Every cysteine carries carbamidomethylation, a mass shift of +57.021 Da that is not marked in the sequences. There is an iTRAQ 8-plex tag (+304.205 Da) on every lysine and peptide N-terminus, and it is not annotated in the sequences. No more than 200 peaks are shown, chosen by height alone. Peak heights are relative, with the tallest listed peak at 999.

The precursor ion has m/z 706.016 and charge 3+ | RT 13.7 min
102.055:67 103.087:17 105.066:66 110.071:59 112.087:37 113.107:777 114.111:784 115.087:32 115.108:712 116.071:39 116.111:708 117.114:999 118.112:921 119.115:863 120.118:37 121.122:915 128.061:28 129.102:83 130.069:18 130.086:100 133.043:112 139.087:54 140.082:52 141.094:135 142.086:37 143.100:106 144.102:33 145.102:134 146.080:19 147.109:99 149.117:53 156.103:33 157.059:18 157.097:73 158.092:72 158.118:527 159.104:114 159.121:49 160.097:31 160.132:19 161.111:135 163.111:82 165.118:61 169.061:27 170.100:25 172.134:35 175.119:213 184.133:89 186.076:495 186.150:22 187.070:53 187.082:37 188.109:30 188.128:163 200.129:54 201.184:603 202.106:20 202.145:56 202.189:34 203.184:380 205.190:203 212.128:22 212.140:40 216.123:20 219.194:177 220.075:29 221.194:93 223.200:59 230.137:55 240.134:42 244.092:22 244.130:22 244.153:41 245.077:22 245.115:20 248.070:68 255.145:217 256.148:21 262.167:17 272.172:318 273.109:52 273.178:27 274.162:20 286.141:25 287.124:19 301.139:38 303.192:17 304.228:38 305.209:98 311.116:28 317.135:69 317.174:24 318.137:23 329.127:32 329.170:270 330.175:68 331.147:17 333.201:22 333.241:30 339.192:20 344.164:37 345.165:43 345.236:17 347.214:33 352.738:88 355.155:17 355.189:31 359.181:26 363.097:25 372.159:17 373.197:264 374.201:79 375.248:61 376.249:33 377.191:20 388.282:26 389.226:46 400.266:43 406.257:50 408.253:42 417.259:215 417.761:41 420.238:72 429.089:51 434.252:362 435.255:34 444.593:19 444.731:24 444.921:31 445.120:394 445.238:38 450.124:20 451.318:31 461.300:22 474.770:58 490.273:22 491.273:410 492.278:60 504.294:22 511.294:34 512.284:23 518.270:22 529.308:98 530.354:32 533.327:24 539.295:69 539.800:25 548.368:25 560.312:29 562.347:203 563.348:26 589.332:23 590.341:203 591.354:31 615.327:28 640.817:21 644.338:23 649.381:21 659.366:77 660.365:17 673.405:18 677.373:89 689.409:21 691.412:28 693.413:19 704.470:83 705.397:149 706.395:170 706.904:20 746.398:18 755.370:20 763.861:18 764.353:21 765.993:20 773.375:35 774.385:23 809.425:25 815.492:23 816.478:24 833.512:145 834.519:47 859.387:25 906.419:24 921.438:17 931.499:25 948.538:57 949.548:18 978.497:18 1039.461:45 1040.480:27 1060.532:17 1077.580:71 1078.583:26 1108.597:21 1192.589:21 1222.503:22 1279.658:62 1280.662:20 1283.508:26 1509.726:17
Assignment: EGVSCSDEDEKPR
Est. probability: 0.99
Mods: only the fixed ones; Theoretical neutral mass: 2115.0364 Da; Share of listed intensity explained: 54%; Backbone bonds with an ion: 11 of 12; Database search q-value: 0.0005; Source protein: BRCA2-interacting transcriptional repressor EMSY (Emsy, A0A8I6AMY7); Residues whose order the peaks leave open: C5-S6
Matched peaks:
175.119  y1
272.172  y2
352.738  y3 2+
833.512  y4
417.259  y4 2+
948.538  y5
474.770  y5 2+
1077.580  y6
539.295  y6 2+
1192.589  y7
763.861  y10 2+
434.252  b1
491.273  b2
590.341  b3
677.373  b4
1039.461  b7
158.092  y1-NH3
255.145  y2-NH3
815.492  y4-H2O
816.478  y4-NH3
408.253  y4-H2O 2+
931.499  y5-NH3
659.366  b4-H2O
906.419  b6-H2O
406.257  a1
562.347  a3
649.381  a4
244.130  int(GVS)
363.097  int(CSD)
450.124  int(SCSD)
102.055  imm(E)
112.087  imm(R-NH3)
133.043  imm(C(cam))
305.209  intact tag
113.107  reporter
114.111  reporter
115.108  reporter
116.111  reporter
117.114  reporter
118.112  reporter
119.115  reporter
120.118  reporter
121.122  reporter
256.148  y2-NH3 isotope
273.178  y2 isotope
417.761  y4 2+ isotope
435.255  b1 isotope
492.278  b2 isotope
539.800  y6 2+ isotope
563.348  a3 isotope
591.354  b3 isotope
660.365  b4-H2O isotope
764.353  y10 2+ isotope
834.519  y4 isotope
949.548  y5 isotope
1040.480  b7 isotope
1078.583  y6 isotope

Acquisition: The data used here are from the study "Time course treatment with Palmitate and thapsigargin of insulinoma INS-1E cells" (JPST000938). The analysed material came from Rattus rattus. Sample conditions: material: INS-1E insulinoma cells; strain: INS-1E. Proteins were proteolysed with trypsin. The peptide ions were fragmented by HCD; the mass spectrometer was LTQ Orbitrap Velos.